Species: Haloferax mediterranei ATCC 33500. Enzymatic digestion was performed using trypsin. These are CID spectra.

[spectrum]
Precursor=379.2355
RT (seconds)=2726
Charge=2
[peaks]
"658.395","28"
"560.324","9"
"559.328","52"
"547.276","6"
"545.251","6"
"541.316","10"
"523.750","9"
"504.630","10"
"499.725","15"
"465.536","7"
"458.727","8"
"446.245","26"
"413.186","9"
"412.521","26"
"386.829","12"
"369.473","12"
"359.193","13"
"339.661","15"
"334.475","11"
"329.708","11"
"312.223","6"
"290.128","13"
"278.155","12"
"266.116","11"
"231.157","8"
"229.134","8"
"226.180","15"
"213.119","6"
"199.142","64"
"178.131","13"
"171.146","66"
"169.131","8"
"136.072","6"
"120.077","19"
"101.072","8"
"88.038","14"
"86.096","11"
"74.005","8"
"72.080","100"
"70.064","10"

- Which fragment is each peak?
  y2+ +MK 278.155, y4+ +PA 446.245, y5+ +L 559.328, y6+ +V 658.395, b2+ +VV 199.142, b3+ +L 312.223, a2+ 171.146, imm(P) 70.064, imm(V) 72.080, imm(L/I) 86.096

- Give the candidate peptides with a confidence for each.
  VVLPAMK (strong, 90%)

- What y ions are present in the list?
  y2, y4, y5 and y6.

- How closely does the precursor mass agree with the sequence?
  Error in ppm: -0.4 (calculated m/z 379.2357).

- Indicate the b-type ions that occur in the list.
  b2 and b3.